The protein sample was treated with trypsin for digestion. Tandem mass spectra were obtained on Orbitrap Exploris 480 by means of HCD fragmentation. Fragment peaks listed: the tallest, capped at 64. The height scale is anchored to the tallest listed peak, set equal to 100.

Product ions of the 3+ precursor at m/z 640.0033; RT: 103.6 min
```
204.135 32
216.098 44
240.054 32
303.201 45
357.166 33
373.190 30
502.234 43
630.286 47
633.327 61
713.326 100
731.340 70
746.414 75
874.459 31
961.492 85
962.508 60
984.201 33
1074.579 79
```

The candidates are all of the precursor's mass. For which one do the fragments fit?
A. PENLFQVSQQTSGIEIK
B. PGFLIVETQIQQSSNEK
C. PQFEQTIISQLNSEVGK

PQFEQTIISQLNSEVGK, listed as C.

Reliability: firm, 99%
Assignments: y2 at 204.135, y3 at 303.201, y6 at 633.327, y7 at 746.414, y8 at 874.459, y9 at 961.492, y10 at 1074.579, b3 at 373.190, b4 at 502.234, b5 at 630.286, b6 at 731.340, b6-H2O at 713.326, internal SQ at 216.098